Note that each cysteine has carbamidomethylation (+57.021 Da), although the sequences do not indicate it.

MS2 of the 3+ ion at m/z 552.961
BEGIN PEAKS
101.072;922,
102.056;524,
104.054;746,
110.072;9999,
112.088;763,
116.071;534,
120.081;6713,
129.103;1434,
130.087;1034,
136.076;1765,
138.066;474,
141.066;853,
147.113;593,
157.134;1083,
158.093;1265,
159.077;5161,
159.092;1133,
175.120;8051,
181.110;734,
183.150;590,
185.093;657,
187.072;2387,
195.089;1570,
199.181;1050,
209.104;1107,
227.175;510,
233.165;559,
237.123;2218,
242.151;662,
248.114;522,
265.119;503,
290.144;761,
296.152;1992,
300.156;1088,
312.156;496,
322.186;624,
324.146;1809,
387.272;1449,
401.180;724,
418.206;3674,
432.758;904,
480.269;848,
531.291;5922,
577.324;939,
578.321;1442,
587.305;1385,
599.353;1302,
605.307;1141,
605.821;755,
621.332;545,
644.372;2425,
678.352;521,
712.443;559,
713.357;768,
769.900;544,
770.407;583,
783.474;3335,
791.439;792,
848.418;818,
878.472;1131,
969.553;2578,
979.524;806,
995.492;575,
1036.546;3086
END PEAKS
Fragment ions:
110.072 immonium H
175.120 y1
120.081 immonium F
531.291 y4
159.077 a2
418.206 y3
1036.546 y9
644.372 y5
187.072 b2
195.089 internal HG
587.305 y10²⁺
158.093 y1-NH3
878.472 y7
209.104 internal AH
300.156 b3
199.181 internal LL-CO
101.072 immonium Q
848.418 b9-H2O
979.524 y8
791.439 y6
112.088 immonium R-NH3
290.144 y2
181.110 internal AH-CO
401.180 y3-NH3
242.151 internal LQ
322.186 internal LAH
995.492 b10-H2O
621.332 b6
678.352 b7
227.175 internal LL
Top hit: DALLAHGTSFLLQDR
Confidence: high, 99%
Mods: none; Elemental formula: C73H117N21O23; Protein: DNA-directed RNA polymerase I subunit RPA2 (acr-2, O74633); Location: 1092-1106; Taxon: Neurospora crassa; Stretches of unproven order: D1-A2, L4-A5

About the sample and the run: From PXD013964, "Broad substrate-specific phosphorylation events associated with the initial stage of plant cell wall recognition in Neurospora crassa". The sample was taken from Neurospora crassa. Experimental condition: strain: FGSC 2489; genotype: wild type; medium: Vogel's salts, pre-grown on 2% sucrose; treatment: D-xylose; dose: 2 mM; time: 2 minute. The proteins were cleaved with trypsin. The peptides were measured on Q Exactive.